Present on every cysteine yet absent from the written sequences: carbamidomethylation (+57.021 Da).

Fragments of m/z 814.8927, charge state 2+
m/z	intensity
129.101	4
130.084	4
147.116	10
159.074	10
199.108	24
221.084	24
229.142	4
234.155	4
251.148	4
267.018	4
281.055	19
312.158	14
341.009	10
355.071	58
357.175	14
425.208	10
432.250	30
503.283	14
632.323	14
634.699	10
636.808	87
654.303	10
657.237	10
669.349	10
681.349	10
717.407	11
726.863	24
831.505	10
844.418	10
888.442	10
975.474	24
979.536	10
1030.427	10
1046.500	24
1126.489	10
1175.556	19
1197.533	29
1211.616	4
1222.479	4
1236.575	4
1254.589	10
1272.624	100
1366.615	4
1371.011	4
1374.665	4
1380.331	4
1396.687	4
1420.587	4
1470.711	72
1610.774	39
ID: ASPTPEASQQEAPTSK
Confidence in the match: confident, 99%
Molecular formula: C67H109N19O28 | Theoretical neutral mass: 1627.7689 Da | Precursor mass error: +1.2 ppm | Intensity explained: 63% | Bonds covered: 10 of 15 | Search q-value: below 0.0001 | Order not fixed by the main ion series: A1-S2, P3-T4, P13-S15
Ion assignments:
129.101	4	y1-H2O
130.084	4	y1-NH3
147.116	10	y1
159.074	10	b2
199.108	24	PT internal
221.084	24	unassigned
229.142	4	unassigned
234.155	4	unassigned
251.148	4	unassigned
267.018	4	unassigned
281.055	19	unassigned
312.158	14	unassigned
341.009	10	unassigned
355.071	58	unassigned
357.175	14	b4
425.208	10	unassigned
432.250	30	y4
503.283	14	y5
632.323	14	y6
634.699	10	unassigned
636.808	87	y12^2+
654.303	10	b7
657.237	10	unassigned
669.349	10	unassigned
681.349	10	unassigned
717.407	11	unassigned
726.863	24	y14-H2O^2+
831.505	10	unassigned
844.418	10	unassigned
888.442	10	y8
975.474	24	y9
979.536	10	unassigned
1030.427	10	unassigned
1046.500	24	y10
1126.489	10	b11
1175.556	19	y11
1197.533	29	b12
1211.616	4	unassigned
1222.479	4	unassigned
1236.575	4	unassigned
1254.589	10	y12-H2O
1272.624	100	y12
1366.615	4	unassigned
1371.011	4	unassigned
1374.665	4	unassigned
1380.331	4	unassigned
1396.687	4	unassigned
1420.587	4	unassigned
1470.711	72	y14
1610.774	39	unassigned

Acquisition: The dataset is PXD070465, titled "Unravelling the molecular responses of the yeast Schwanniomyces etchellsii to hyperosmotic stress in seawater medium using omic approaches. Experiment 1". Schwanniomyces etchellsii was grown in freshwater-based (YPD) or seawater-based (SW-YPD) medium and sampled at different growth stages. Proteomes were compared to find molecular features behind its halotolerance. Sample conditions: organism: Schwanniomyces etchellsii; strain: CECT 11406; material: yeast cells. Proteins were proteolysed with trypsin. Instrument for these spectra: TripleTOF 6600+.